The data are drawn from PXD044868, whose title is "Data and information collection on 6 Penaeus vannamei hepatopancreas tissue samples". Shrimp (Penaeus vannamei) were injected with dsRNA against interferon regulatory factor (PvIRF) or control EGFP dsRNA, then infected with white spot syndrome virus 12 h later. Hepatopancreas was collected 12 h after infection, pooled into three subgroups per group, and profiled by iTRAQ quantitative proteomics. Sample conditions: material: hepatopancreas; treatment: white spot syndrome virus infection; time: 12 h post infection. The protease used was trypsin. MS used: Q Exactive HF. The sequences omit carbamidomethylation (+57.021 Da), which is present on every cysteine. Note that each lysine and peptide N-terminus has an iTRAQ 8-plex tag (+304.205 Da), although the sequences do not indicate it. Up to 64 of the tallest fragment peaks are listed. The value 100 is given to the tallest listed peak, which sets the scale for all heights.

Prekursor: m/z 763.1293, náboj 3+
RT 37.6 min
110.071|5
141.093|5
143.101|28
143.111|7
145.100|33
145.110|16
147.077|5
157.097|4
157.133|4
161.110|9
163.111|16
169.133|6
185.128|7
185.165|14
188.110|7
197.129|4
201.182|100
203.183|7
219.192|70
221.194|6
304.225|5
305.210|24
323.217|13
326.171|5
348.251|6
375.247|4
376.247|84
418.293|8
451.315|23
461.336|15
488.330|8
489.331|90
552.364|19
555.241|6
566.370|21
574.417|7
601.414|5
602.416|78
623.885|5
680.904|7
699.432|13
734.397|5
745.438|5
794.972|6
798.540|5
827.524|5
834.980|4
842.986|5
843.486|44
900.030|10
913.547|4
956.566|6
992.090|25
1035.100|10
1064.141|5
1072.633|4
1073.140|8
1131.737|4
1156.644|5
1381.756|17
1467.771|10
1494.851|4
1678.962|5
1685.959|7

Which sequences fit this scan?
AIIPVENDKFTK
Probability correct: 99%
Alternative assignments: n/a

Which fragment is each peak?
169.13 PV-CO internal
197.13 PV internal
305.21 cleaved tag
326.17 PVE internal
348.25 a(1)
376.25 b(1)
451.32 y(1)
461.34 a(2)
489.33 b(2)
552.36 y(2)
555.24 PVEND internal
566.37 y(4)²⁺
574.42 a(3)
602.42 b(3)
623.89 y(5)²⁺
680.90 y(6)²⁺
699.43 y(3)
794.97 b(9)²⁺
798.54 b(5)
834.98 y(9)-NH3²⁺
843.49 y(9)²⁺
900.03 y(10)²⁺
956.57 y(11)²⁺
1131.74 y(4)
1156.64 b(8)
1685.96 y(9)

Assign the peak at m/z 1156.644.
At m/z 1156.644 the ion is b(8), which denotes the first 8 residues (AIIPVEND), charge 1+.

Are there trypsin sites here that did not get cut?
No cut occurred after K9, so the count is 1.

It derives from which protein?
Putative hemocyte protein-glutamine gamma-glutamyltransferase (C7M84_020447, A0A3R7PCW4), residues 154 to 165.

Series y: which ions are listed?
y1, y2, y3, y4, y5, y6, y9, y10 and y11.